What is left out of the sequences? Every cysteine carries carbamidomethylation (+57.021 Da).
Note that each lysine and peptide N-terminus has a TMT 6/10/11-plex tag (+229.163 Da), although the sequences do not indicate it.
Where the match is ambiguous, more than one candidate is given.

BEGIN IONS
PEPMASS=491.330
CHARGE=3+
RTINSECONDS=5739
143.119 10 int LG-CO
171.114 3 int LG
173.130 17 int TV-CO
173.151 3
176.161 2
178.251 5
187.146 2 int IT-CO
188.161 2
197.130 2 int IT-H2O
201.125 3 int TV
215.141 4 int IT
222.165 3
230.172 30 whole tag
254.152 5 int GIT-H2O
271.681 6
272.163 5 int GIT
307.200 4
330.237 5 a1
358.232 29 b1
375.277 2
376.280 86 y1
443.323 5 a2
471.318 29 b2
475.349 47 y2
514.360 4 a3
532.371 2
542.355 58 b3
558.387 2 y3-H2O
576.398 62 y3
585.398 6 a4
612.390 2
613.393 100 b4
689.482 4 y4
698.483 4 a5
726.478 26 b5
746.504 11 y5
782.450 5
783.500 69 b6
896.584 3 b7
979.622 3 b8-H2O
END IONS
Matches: {"QIAALGITVK": "99%"}
Modifications: only the fixed ones | Molecular formula: C62[13C]8H124N14[15N]2O17 | Monoisotopic mass: 1470.9539 Da | Precursor neutral mass: 1470.968 Da | Order not fixed by the main ion series: none

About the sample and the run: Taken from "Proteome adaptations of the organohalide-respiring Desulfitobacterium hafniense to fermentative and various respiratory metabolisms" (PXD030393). The sample is from Desulfitobacterium hafniense DCB-2. Sample details: strain: DCB-2; material: cells; extract: OFF-Gel peptide fraction; fraction: 12. The peptides come from proteins digested with trypsin. MS2 spectra: HCD, acquired on Orbitrap Fusion Lumos.